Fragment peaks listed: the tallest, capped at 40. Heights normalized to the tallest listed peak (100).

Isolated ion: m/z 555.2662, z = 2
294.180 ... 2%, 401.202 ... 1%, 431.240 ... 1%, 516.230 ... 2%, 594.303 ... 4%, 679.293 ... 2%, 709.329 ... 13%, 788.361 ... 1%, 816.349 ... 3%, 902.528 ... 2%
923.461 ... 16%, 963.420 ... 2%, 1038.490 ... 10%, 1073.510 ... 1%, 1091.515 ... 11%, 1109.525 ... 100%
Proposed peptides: {"ADK(hib)DYHFK": 0.90}
Precursor mass error: -1.0 ppm
Bonds covered: 7 of 7
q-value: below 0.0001
Protein match: Nucleophosmin (Npm1, Q61937)
Species: Mus musculus
Neutral mass: 1108.518 Da
Residues the ladder does not order: none
Peak labels:
294.180 ... 2% y2, 401.202 ... 1% b3, 431.240 ... 1% y3, 516.230 ... 2% b4, 594.303 ... 4% y4, 679.293 ... 2% b5, 709.329 ... 13% y5, 788.361 ... 1% a6, 816.349 ... 3% b6, 902.528 ... 2% none
923.461 ... 16% y6, 963.420 ... 2% b7, 1038.490 ... 10% y7, 1073.510 ... 1% none, 1091.515 ... 11% none, 1109.525 ... 100% p

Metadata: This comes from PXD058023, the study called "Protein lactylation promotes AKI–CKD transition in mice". The sample was taken from Mus musculus. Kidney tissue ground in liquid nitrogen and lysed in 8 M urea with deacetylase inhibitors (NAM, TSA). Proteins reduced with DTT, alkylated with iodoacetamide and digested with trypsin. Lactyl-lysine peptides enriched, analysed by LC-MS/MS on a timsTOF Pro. Experimental condition: material: kidney. The proteins were cleaved with trypsin. Run on timsTOF Pro. The peak lists were processed by MaxQuant, which moves fragments of known charge to their 1+ m/z.